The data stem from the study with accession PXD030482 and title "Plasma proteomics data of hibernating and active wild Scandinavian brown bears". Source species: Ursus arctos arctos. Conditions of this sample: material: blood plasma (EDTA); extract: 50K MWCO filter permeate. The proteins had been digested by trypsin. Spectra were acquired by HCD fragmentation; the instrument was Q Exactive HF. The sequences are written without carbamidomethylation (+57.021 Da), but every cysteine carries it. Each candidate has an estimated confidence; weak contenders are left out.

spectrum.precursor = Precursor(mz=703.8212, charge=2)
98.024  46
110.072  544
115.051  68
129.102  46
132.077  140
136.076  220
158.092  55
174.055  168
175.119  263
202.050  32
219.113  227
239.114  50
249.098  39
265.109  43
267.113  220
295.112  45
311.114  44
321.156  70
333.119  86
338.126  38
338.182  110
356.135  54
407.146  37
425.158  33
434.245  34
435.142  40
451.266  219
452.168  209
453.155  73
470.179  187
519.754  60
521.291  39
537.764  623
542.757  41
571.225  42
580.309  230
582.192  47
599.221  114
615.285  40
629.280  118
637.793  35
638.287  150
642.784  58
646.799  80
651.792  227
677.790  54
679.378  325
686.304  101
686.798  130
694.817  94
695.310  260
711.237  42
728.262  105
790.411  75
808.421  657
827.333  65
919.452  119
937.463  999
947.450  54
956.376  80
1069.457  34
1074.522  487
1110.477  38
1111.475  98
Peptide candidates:
* NW[Dioxidation]HEEVELYR (confidence 90%)
Modified residues: dioxidation on W2 | Molecular formula: C62H87N17O21 | Monoisotopic mass: 1405.6262 Da | Mass error: +1.1 ppm | Backbone bonds with an ion: 9 of 9 | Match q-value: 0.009 | Protein match: Apolipoprotein A-I (APOA1, A0A452S0P0)
Ions assigned:
m/z 937.463: y7
m/z 808.421: y6
m/z 537.764: y8^2
m/z 110.072: imm. H
m/z 1074.522: y8
m/z 679.378: y5
m/z 175.119: y1
m/z 695.310: precursor-NH3^2
m/z 580.309: y4
m/z 136.076: imm. Y
m/z 451.266: y3
m/z 452.168: b3-H2O
m/z 470.179: b3
m/z 638.287: y9-NH3^2
m/z 919.452: y7-H2O
m/z 599.221: b4
m/z 338.182: y2
m/z 728.262: b5
m/z 694.817: precursor-H2O^2
m/z 333.119: b2
m/z 956.376: b7
m/z 646.799: y9^2
m/z 790.411: y6-H2O
m/z 453.155: b3-NH3
m/z 321.156: y2-NH3
m/z 827.333: b6
m/z 158.092: y1-NH3
m/z 356.135: int. W[Dioxidation]H
m/z 582.192: b4-NH3
m/z 571.225: a4
m/z 711.237: b5-NH3
m/z 637.793: y9-H2O^2
m/z 1069.457: b8